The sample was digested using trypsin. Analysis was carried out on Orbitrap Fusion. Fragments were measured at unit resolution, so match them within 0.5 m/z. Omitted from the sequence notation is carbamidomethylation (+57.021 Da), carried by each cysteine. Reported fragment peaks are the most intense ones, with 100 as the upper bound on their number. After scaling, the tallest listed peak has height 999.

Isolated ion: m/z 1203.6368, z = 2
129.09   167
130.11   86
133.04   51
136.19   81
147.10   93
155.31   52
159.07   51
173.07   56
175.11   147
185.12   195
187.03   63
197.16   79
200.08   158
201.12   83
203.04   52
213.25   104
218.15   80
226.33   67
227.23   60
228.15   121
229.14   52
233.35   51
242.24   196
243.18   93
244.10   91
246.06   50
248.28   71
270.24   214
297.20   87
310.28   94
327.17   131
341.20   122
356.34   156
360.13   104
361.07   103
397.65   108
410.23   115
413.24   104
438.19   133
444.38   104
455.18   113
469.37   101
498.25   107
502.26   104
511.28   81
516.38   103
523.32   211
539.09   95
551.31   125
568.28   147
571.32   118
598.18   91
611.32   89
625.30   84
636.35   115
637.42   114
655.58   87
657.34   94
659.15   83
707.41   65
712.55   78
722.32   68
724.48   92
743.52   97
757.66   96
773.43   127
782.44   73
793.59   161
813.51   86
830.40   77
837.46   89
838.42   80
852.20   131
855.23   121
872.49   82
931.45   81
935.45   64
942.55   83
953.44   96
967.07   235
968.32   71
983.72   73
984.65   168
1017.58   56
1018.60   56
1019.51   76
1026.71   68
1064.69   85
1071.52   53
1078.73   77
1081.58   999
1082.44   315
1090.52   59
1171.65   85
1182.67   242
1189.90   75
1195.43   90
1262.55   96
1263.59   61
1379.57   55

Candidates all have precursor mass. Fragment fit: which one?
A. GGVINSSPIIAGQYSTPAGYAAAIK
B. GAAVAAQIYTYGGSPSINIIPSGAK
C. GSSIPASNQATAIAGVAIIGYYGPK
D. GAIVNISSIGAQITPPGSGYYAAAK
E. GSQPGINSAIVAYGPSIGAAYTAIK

D, GAIVNISSIGAQITPPGSGYYAAAK. Match counts for b and y ions: 5 for A, 6 for B, 3 for C, 18 for D and 2 for E.

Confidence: 0.99
Peak assignments:
m/z 129.09: b(2)
m/z 136.19: imm. Y
m/z 147.10: y(1)
m/z 200.08: y(2)-H2O
m/z 218.15: y(2)
m/z 242.24: b(3)
m/z 341.20: b(4)
m/z 360.13: y(4)
m/z 438.19: b(5)-NH3
m/z 455.18: b(5)
m/z 523.32: y(5)
m/z 551.31: b(6)-NH3
m/z 568.28: b(6)
m/z 655.58: b(7)
m/z 712.55: y(14)²⁺
m/z 724.48: b(8)-H2O
m/z 743.52: y(7)
m/z 830.40: y(8)
m/z 837.46: b(9)-H2O
m/z 983.72: b(11)
m/z 984.65: y(10)
m/z 1081.58: y(11)
m/z 1082.44: y(11) M+1
m/z 1182.67: y(12)